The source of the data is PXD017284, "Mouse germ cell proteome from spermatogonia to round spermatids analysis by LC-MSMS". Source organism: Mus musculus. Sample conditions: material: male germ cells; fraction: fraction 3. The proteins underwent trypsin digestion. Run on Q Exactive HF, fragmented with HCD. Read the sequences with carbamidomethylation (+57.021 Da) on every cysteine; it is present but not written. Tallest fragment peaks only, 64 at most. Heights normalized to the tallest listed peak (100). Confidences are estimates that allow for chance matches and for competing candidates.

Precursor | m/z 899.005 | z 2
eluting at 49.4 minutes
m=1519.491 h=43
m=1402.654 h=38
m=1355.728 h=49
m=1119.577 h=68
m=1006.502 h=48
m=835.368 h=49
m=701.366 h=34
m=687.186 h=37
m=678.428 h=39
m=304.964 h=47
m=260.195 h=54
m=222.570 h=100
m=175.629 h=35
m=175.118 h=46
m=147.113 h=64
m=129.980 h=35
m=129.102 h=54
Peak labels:
* 147.11 = y1 +K
* 260.20 = y2 +L
* 1006.50 = y9
* 1119.58 = y10 +L
* 1355.73 = y12 +HV
* 678.43 = b6
* 129.10 = y1-H2O
Suggested sequence: KTVLHVLESSQESVLK (fairly confident)
Mods: none | Formula: C79H137N21O26 | Share of listed intensity explained: 45% | Bonds covered: 5 of 15 | Precursor neutral mass: 1795.995 Da | Stretches of unproven order: K1-L4, H5-V6, E8-V14